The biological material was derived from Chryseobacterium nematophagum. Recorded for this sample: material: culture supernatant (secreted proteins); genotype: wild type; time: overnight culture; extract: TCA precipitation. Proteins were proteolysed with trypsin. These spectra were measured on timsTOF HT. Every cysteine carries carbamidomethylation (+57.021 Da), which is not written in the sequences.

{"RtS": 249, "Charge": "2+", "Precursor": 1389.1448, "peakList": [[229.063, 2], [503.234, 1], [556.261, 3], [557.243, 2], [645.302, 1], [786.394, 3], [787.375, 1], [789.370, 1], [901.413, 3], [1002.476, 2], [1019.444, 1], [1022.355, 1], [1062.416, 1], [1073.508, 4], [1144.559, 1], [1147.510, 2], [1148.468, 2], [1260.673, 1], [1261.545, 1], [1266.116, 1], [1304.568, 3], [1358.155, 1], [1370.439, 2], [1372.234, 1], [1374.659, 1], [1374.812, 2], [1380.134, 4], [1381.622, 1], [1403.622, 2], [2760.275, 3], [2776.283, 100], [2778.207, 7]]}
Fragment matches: 1380.134 [p-H2O^2]; 1073.508 [y10]; 556.261 [b6-H2O]; 1304.568 [y12]; 901.413 [y8]; 786.394 [y7]; 1002.476 [y9]; 557.243 [b6-NH3]; 229.063 [b2-NH3]; 1403.622 [y13]; 1148.468 [b12]; 1144.559 [y11]; 1261.545 [b13]; 1374.659 [b14]; 645.302 [b7]; 503.234 [b5]
Peptide: NMVTGAAQ(+0.98)MDGAILVCAATDGPMPQTR
ID confidence: medium, 65%
Next best: NMVTGAAQMDGAILVCAATDGPMPQTR picked at isotope +1 - very low, 5%
Deamidation and a 13C precursor both add about 1 Da.
Observed mass: 2776.275 Da